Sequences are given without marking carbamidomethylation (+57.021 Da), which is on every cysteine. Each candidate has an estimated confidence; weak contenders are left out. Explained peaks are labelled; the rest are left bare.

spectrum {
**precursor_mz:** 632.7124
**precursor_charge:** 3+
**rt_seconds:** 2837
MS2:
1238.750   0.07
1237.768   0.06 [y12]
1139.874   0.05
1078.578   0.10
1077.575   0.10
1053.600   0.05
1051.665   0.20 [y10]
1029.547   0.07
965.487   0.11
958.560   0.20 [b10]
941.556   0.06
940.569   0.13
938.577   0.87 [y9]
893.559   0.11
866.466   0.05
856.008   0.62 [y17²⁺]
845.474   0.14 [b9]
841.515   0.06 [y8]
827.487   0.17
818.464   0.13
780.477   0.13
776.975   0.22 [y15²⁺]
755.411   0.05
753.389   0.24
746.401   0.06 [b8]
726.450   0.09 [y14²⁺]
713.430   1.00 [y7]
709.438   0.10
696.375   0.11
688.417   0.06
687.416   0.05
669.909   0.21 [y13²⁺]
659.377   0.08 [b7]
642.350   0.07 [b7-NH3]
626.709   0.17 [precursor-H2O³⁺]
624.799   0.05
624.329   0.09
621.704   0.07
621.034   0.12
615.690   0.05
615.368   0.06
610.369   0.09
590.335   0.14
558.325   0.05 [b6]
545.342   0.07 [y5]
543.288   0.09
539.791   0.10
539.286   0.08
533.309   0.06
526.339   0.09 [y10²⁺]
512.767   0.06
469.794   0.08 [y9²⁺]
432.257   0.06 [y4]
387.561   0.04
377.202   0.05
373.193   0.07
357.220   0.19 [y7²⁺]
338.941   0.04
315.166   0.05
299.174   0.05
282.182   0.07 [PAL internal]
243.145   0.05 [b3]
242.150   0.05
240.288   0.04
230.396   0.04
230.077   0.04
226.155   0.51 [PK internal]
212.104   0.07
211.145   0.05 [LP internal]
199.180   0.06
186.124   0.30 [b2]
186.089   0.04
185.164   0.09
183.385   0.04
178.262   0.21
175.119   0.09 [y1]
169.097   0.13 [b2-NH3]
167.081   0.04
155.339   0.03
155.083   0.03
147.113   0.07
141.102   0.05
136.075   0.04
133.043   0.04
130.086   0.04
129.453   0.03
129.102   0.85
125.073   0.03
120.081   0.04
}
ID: GKGTTITSVLPKPALVASR, probability 99%
Chemical formula: C84H150N24O25
Theoretical neutral mass: 1895.1204 Da
Mass error: -2.6 ppm
Backbone bonds with an ion: 14 of 18
Protein match: Carbamoyl-phosphate synthase [ammonia], mitochondrial (Cps1, Q8C196)
Location: 401-419
Neutral mass: 1895.115 Da
Order taken from the database: G1-K2, P13-A14, V16-S18
Probable co-eluting peptide: FKGQILMPNIGYGSNKK/3 at m/z 632.35, with 147.113 y1, 687.416 b6, 753.389 y7, 818.464 b7, 1077.575 y10

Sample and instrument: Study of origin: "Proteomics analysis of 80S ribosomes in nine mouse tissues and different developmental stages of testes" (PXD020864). Source organism: Mus musculus. Experimental condition: material: liver; time: adult; extract: 80S ribosome (monosome) proteins. The proteins were cleaved with trypsin. The measurements used Orbitrap Fusion Lumos as the mass spectrometer and HCD for fragmentation.